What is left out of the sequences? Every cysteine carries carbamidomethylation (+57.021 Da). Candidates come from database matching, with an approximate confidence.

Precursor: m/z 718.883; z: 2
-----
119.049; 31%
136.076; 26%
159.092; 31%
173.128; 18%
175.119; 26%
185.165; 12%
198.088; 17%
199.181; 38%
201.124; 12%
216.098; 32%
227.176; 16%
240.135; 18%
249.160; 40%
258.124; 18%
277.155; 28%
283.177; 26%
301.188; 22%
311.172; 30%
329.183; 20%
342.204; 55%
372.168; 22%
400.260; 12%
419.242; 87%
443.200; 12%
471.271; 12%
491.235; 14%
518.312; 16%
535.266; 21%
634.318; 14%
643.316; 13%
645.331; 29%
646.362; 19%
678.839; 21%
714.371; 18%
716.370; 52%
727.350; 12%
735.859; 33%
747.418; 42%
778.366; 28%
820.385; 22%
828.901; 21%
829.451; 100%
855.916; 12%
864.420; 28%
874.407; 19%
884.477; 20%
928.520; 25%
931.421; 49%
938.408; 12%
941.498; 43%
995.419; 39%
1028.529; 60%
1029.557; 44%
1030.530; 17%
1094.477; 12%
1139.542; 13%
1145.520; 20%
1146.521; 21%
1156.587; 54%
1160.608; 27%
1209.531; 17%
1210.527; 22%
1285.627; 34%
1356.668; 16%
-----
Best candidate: YLMTVIATASNPR
Certainty: 99%
PTMs: none; Calculated monoisotopic mass: 1435.7493 Da; Explained intensity: 21%; Taxon: Mycobacterium tuberculosis
Explained peaks:
* 136.076 = immonium Y
* 175.119 = y1
* 249.160 = a2
* 277.155 = b2
* 491.235 = b4-H2O
* 645.331 = y6
* 716.370 = y7
* 829.451 = y8
* 928.520 = y9
* 1160.608 = y11
Likely also present: AGSLVAWNAEQSGHTQVPFR, charge 3, m/z 719.03; its peaks: b3 216.098, b4 329.183, y3 419.242, y4 518.312, y5 646.362, y6 747.418, y7 884.477, y8 941.498, y9 1028.529, y10 1156.587, y11 1285.627, y12 1356.668

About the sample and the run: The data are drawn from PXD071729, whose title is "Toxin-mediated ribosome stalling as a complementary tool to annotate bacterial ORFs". This one is from Mycobacterium tuberculosis H37Rv. Digestion of the proteins employed trypsin. Instrument used: Orbitrap Eclipse.